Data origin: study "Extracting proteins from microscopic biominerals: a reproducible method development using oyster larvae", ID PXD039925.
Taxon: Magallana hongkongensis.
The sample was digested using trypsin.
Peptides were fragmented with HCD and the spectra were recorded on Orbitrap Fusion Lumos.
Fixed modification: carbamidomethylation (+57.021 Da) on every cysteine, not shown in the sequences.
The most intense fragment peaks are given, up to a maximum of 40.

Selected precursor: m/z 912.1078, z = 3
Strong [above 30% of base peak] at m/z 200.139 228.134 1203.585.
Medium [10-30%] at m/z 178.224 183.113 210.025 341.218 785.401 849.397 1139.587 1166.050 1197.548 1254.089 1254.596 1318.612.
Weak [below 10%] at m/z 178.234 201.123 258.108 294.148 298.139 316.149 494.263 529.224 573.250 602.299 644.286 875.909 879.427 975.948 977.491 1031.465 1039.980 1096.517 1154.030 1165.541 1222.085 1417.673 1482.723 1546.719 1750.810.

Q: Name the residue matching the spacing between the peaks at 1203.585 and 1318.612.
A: The step is 115.027; aspartate (D) has residue mass 115.027 and matches it.

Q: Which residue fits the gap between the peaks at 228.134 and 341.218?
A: The match is leucine or isoleucine (L/I): gap 113.084, residue mass 113.084.

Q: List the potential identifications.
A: NIISDLQEAGFEVDPEKPEESLM(+15.99)K 99%

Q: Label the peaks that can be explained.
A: y2 at 294.148, y4 at 494.263, y7 at 849.397, y8 at 977.491, y10 at 1203.585, y10++ at 602.299, y11 at 1318.612, y12 at 1417.673, y13 at 1546.719, y15 at 1750.810, y15++ at 875.909, y17++ at 975.948, y18++ at 1039.980, y19++ at 1096.517, y20++ at 1154.030, y21++ at 1197.548, y22++ at 1254.089, b2 at 228.134, b3 at 341.218, y7-CH4SO at 785.401, y10-CH4SO at 1139.587, y13-CH4SO at 1482.723, y18-NH3++ at 1031.465, y21-CH4SO++ at 1165.541, y22-CH4SO++ at 1222.085, a2 at 200.139, internal IS-H2O at 183.113, internal IS at 201.123, internal QE at 258.108, internal ISD-H2O at 298.139, internal ISD at 316.149, y21-CH4SO++ M+1 at 1166.050, y22++ M+1 at 1254.596

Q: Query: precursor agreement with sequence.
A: Taking 912.1091 as the calculated m/z, the error equals -1.4 ppm.